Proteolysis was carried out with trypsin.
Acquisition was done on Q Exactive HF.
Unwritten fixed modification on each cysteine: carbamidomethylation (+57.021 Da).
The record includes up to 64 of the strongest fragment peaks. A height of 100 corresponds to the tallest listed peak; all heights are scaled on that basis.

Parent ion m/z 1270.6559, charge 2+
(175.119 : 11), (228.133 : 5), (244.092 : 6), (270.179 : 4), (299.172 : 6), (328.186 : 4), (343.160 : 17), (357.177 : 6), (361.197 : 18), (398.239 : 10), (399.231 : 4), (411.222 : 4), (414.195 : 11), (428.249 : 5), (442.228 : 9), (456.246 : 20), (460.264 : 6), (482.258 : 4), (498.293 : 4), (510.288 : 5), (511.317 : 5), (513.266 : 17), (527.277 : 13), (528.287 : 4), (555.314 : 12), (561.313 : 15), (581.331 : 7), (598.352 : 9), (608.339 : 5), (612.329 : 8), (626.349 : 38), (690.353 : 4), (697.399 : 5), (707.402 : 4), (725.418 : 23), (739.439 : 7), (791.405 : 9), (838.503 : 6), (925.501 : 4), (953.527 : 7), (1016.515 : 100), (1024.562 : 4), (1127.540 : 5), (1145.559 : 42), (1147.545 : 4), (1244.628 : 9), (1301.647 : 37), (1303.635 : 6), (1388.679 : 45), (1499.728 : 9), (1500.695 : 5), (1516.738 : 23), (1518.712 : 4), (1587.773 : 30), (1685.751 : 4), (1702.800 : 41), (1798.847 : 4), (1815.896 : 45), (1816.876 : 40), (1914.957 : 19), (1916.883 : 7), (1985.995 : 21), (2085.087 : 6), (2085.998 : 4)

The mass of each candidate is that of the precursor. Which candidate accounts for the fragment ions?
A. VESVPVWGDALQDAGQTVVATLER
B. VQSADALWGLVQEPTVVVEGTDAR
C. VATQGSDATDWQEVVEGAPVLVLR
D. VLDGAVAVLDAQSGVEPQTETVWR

D; VLDGAVAVLDAQSGVEPQTETVWR.

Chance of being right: 99%
Peak labels: 175.12 = y1+; 228.13 = int(GAV); 244.09 = int(DGA); 270.18 = int(VAV); 299.17 = int(GAVA); 328.19 = b3+; 343.16 = int(DGAV); 357.18 = int(LDGA); 361.20 = y2+; 428.25 = a5+; 456.25 = b5+; 460.26 = y3+; 555.31 = b6+; 561.31 = y4+; 598.35 = a7+; 608.34 = b7-H2O+; 626.35 = b7+; 690.35 = y5+; 707.40 = b8-H2O+; 725.42 = b8+; 791.41 = y6+; 838.50 = b9+; 953.53 = b10+; 1016.52 = y8+; 1024.56 = b11+; 1127.54 = y9-H2O+; 1145.56 = y9+; 1244.63 = y10+; 1301.65 = y11+; 1388.68 = y12+; 1516.74 = y13+; 1587.77 = y14+; 1702.80 = y15+; 1798.85 = y16-NH3+; 1815.90 = y16+; 1914.96 = y17+; 1986.00 = y18+